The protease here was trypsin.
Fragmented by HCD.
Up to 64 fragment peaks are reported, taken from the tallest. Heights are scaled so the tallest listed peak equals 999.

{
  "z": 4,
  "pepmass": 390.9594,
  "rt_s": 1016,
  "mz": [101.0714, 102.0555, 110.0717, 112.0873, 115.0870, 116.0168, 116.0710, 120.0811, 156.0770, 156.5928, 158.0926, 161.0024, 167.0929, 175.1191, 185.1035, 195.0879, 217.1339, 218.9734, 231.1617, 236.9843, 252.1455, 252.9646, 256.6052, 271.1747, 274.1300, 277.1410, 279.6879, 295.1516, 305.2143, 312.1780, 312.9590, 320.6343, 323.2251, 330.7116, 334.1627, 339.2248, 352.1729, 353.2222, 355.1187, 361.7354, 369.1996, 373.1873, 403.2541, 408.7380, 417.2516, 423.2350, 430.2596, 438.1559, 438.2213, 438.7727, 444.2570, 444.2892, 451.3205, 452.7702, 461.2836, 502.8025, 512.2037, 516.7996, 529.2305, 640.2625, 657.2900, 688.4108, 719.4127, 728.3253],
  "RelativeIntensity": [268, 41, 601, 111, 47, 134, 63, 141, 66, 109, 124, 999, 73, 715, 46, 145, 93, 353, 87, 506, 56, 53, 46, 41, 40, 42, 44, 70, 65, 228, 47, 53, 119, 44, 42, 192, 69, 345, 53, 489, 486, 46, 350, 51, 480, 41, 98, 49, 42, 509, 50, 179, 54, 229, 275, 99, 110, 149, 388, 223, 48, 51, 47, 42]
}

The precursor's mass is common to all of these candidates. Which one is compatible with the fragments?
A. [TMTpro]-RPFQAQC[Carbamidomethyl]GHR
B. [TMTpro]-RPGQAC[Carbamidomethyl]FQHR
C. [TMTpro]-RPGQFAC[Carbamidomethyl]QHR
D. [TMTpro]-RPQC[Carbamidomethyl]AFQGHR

Candidate A. Matched ions (b and y): 14 for A, 5 for B, 5 for C and 7 for D.

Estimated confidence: near certain
Interpreted peaks: 175.1191: y1, 312.1780: y2, 156.5928: y2++, 369.1996: y3, 185.1035: y3++, 529.2305: y4, 657.2900: y5, 728.3253: y6, 231.1617: b1++, 279.6879: b2++, 353.2222: b3++, 417.2516: b4++, 452.7702: b5++, 516.7996: b6++, 158.0926: y1-NH3, 295.1516: y2-NH3, 352.1729: y3-NH3, 512.2037: y4-NH3, 256.6052: y4-NH3++, 640.2625: y5-NH3, 320.6343: y5-NH3++, 271.1747: b2-NH3++, 688.4108: b3-NH3, 408.7380: b4-NH3++, 444.2570: b5-NH3++, 167.0929: internal-GH-CO, 195.0879: internal-GH, 355.1187: internal-C[Carbamidomethyl]GH, 373.1873: internal-PFQ, 101.0714: immonium Q, 110.0717: immonium H, 112.0873: immonium R-NH3, 120.0811: immonium F, 305.2143: intact tag